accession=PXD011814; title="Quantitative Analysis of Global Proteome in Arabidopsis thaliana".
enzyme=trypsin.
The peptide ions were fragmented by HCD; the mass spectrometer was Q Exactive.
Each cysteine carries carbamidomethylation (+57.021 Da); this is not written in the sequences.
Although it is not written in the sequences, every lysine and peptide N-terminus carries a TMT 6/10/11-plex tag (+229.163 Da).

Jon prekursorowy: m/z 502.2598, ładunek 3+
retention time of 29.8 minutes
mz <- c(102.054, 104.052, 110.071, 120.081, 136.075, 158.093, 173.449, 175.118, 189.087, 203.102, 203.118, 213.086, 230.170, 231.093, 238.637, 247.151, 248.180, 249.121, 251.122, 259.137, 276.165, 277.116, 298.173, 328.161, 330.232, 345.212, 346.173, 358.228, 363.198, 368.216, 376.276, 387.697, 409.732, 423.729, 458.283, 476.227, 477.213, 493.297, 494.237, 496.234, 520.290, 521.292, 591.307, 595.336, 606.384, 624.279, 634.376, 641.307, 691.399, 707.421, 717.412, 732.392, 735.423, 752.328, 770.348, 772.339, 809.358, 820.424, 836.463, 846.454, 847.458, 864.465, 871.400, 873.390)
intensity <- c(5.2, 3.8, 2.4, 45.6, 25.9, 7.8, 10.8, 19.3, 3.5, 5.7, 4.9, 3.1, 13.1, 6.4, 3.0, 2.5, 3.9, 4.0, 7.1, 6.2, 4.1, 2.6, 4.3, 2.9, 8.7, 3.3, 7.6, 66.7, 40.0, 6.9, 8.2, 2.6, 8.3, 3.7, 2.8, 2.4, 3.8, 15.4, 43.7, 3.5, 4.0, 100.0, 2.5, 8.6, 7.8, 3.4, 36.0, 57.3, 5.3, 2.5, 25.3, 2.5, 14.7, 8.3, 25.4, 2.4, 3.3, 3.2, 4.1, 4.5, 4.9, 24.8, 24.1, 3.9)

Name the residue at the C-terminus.
Arginine, R.

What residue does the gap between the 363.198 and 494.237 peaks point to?
Taking the difference yields 131.039, in agreement with methionine (M), residue mass 131.040.

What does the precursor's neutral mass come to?
That works out to 1503.758 Da: (m/z − 1.00728) × 3.

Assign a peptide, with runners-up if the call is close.
QYLTEFMSTR
Match confidence: 99%

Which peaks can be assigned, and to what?
immonium E 102.054 | immonium M 104.052 | immonium F 120.081 | immonium Y 136.075 | y1-17 158.093 | y1 175.118 | int ST 189.087 | intact tag 230.170 | int EF-28 249.121 | y2-17 259.137 | y2 276.165 | int EF 277.116 | a1 330.232 | y3-17 346.173 | b1 358.228 | y3 363.198 | y4-18 476.227 | y4-17 477.213 | a2 493.297 | y4 494.237 | b2 521.292 | a3 606.384 | y5-17 624.279 | b3 634.376 | y5 641.307 | b4-18 717.412 | b4 735.423 | y6 770.348 | b5-18 846.454 | b5 864.465 | y7 871.400

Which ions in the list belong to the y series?
y1, y2, y3, y4, y5, y6 and y7.

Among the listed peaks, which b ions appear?
b1, b2, b3, b4 and b5.

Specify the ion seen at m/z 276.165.
The ion observed at m/z 276.165 is y2. It represents the last 2 residues (TR), charge 1+.

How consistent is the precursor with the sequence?
The error is -1.3 ppm, given a calculated m/z of 502.2604.